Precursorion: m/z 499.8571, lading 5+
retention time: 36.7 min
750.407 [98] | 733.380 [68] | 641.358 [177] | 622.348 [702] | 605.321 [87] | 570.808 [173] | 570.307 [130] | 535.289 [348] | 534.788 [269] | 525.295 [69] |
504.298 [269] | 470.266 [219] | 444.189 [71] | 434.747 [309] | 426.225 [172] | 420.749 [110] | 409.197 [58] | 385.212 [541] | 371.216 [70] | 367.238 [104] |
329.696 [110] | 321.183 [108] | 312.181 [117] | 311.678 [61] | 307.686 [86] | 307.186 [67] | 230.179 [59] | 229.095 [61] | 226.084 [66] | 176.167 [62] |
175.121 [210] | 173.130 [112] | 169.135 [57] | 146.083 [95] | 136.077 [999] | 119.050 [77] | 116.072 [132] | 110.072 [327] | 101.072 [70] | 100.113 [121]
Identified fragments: y1 +R (175.121); y2 +H (312.181); y3 +N (426.225); y4 +V (525.295); y5 +P (622.348); y5++ (311.678); y6 +Q (750.407); b1 +(+229.16)-H (367.238); b2 +H (504.298); b3 +H (641.358); b3++ (321.183); b4++ +Q (385.212); b5++ +V (434.747); b6++ +A (470.266); b7++ +E (534.788); b8++ +A (570.307); y3-NH3 (409.197); y5-NH3 (605.321); y6-NH3 (733.380); internal GGN (229.095); Imm-Q (101.072); Imm-H (110.072); Imm-Y (136.077); b7++ iso1 (535.289); b8++ iso1 (570.808)
Ranking:
#1 (+229.16)-HHHQVAEAYSGGNQQPVNHR	99%
Calculated monoisotopic mass: 2494.2165 Da
Cleavages seen: 14 of 19
Protein: Flagellar protein FliT (Dhaf_4162, B8FTS8)
Residues: 87-106
Taxon: Desulfitobacterium hafniense
Residues whose order the peaks leave open: Y9-Q14

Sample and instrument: The material is from Desulfitobacterium hafniense DCB-2. Experimental condition: strain: DCB-2; material: cells; extract: OFF-Gel peptide fraction; fraction: 10. The protease here was trypsin. Data were collected with HCD fragmentation on Orbitrap Fusion Lumos.